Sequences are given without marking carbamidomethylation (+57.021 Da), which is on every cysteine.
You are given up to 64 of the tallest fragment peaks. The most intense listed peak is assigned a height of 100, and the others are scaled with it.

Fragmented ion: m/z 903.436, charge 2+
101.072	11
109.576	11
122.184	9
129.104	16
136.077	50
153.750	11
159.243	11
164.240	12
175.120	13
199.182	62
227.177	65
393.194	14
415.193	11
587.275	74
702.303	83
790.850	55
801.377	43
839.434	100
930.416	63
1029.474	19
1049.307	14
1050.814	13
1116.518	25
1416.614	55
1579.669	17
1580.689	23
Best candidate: ILYN(+0.98)GQSVEVDGHSMR, 0.80; or ILYNGQ(+0.98)SVEVDGHSMR, 0.20
Same sequence; the site is what is uncertain.
From protein: Receptor-type tyrosine-protein phosphatase F (PTPRF, P10586); Taxon: Homo sapiens; Neutral mass: 1804.857 Da
Fragment assignments, assuming the first:
  101.072 imm Q
  136.077 imm Y
  175.120 y(1)
  199.182 a(2)
  227.177 b(2)
  393.194 y(3)
  587.275 y(5)
  702.303 y(6)
  801.377 y(7)
  930.416 y(8)
  1116.518 y(10)

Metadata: The sample was taken from Homo sapiens. Sample details: material: cell line. Protease: trypsin. Tandem mass spectra were obtained by HCD.